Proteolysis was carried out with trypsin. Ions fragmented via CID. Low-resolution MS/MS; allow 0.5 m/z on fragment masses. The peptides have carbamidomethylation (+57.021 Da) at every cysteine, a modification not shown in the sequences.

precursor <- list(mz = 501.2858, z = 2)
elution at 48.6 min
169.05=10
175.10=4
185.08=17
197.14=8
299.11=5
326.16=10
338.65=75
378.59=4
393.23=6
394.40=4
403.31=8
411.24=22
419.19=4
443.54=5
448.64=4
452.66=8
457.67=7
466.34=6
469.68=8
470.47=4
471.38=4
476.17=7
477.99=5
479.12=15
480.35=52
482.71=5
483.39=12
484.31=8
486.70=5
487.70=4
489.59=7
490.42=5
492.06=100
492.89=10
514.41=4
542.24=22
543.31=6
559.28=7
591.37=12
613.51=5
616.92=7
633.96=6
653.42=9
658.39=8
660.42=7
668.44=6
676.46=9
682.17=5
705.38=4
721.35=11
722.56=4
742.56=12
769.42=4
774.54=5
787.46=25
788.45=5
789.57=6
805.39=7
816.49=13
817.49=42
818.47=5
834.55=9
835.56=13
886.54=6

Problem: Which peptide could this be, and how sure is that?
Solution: R[Label:13C(6)15N(4)]LDVPPER[Label:13C(6)15N(4)]
Confidence in the match: very likely, 95%
Alternative assignments: none

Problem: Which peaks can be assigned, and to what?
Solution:
  185.08 y1
  393.23 y3-18
  411.24 y3
  466.34 a4
  492.06 p-18^2
  591.37 b5
  660.42 a6
  705.38 y6-17
  817.49 b7
  835.56 y7

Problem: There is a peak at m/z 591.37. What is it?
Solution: The ion observed at m/z 591.37 is b5. It represents the first 5 residues (RLDVP), charge 1+.